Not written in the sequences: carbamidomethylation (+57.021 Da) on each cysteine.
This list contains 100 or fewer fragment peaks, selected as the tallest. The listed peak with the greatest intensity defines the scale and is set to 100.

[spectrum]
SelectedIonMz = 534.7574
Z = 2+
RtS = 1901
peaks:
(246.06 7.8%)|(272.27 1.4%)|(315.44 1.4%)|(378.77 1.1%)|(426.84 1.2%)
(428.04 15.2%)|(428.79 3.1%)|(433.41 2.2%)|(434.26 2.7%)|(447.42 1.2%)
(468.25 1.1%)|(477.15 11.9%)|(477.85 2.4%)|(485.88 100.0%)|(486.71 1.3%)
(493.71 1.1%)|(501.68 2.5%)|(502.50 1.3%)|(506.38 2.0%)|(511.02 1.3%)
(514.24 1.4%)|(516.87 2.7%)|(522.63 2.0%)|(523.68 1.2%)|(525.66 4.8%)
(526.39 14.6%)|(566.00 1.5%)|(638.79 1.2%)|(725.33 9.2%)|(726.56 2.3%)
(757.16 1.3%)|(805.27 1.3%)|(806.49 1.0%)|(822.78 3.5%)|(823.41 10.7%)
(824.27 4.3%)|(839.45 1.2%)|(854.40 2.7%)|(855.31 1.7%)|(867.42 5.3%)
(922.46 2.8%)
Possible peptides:
#1 DVS(ph)GLRDVK: 99%
PTMs: phosphorylation on S3; Elemental formula: C41H74N13O18P; Calculated mass: 1067.5012 Da; Mass error: -0.9 ppm; Organism: Mus musculus; Residues whose order the peaks leave open: S3-D7
Interpreted peaks: y2 (246.06), y7 (854.40), y7++ (428.04), y8++ (477.15), b7 (823.41), b8 (922.46), b7-H3PO4 (725.33), precursor-H3PO4++ (485.88), precursor-H2O++ (525.66)

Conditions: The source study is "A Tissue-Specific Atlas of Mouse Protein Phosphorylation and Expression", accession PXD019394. The specimen is from Mus musculus. Recorded for this sample: run type: fraction series; material: testis; extract: phosphopeptides, SCX-IMAC enrichment; fraction: 9. Digestion enzyme: trypsin. For these measurements the instrument was LTQ Orbitrap and fragmentation was done by CID. The fragment scans are low resolution (about ±0.5 m/z).